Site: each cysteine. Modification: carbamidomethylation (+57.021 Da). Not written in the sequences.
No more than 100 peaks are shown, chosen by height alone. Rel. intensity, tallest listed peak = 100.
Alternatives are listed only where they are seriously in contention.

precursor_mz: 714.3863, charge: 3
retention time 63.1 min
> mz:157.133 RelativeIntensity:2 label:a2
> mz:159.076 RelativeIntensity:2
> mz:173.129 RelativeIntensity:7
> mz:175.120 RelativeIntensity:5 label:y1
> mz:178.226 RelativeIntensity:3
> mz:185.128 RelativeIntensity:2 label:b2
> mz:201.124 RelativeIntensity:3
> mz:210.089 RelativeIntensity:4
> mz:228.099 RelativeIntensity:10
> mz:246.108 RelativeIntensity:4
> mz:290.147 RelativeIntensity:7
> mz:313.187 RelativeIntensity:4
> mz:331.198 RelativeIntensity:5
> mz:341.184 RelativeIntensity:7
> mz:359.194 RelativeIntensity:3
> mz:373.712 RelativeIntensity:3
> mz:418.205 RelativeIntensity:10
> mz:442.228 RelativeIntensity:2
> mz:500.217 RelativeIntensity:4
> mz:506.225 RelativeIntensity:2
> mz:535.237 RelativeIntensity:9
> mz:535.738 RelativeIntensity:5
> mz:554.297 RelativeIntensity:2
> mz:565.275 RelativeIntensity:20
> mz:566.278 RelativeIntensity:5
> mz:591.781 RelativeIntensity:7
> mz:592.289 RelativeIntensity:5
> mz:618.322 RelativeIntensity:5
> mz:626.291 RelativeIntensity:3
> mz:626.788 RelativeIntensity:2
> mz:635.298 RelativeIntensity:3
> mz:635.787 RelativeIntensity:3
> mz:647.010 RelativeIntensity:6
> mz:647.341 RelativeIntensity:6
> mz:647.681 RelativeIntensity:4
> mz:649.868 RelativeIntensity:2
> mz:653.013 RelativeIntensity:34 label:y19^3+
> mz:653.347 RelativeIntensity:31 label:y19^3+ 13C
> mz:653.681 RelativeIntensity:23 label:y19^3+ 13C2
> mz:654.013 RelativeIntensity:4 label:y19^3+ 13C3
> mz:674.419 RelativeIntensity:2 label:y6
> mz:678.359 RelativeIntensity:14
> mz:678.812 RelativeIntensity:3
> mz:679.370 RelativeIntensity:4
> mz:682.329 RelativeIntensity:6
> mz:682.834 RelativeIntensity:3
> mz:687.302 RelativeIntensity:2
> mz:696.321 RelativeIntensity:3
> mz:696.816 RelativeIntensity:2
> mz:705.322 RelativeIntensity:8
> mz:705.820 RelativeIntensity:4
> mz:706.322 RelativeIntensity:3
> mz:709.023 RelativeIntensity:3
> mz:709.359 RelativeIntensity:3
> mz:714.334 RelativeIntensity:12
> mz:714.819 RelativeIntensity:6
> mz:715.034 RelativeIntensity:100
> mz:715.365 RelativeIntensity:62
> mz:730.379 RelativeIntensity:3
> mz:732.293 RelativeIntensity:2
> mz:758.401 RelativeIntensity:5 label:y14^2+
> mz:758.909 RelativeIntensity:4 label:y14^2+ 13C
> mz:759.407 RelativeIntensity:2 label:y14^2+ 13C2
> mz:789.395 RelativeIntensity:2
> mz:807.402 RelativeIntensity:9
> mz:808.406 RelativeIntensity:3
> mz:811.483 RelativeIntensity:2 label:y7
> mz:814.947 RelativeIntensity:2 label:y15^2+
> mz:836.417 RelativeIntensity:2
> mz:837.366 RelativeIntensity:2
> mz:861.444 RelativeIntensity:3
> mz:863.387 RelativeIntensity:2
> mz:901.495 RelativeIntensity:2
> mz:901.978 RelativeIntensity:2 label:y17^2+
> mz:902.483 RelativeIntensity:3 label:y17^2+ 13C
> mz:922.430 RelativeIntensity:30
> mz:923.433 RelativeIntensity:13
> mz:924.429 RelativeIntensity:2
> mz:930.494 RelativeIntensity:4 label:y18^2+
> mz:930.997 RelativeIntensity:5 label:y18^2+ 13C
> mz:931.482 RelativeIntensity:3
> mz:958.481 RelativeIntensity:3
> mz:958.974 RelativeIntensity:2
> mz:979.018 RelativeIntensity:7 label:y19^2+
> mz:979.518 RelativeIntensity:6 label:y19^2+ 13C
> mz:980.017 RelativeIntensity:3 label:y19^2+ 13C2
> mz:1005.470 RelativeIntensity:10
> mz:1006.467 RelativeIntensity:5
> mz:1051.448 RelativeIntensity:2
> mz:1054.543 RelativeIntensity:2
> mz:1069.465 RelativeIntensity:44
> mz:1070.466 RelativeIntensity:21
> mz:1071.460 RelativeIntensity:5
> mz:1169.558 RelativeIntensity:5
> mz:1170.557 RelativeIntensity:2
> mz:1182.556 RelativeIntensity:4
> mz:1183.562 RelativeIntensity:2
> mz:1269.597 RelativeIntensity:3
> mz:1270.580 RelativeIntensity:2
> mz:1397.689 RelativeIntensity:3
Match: LAPGSSLSMTVASQHTAIITR [0.90]
Chemical formula: C91H157N27O30S
Residues whose order the peaks leave open: L1-A2, S8-Q14, T16-T20
Probable co-eluting peptide: ASSIM[Oxidation]DELFQDR [z=2] - b2 159.076; b3 246.108; y2 290.147; b4 359.194; y3 418.205; b5 506.225; y4 565.275; y5 678.359; y6 807.402; b8 863.387; y7 922.430; y8 1069.465

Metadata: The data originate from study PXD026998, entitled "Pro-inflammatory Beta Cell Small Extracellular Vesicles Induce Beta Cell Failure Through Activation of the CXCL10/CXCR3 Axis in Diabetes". Species: Mus musculus. Pelleted small EVs lysed in 2% SDS, BCA quantified, trypsin digested overnight; nanoLC-MS/MS on Orbitrap Fusion Lumos in data-dependent mode; MaxQuant/Andromeda search against mouse SwissProt, label-free with match between runs. Recorded for this sample: strain: MIN6; material: small extracellular vesicles from beta cells. The peptides come from proteins digested with trypsin. How were the spectra acquired? On Orbitrap Fusion Lumos, using HCD.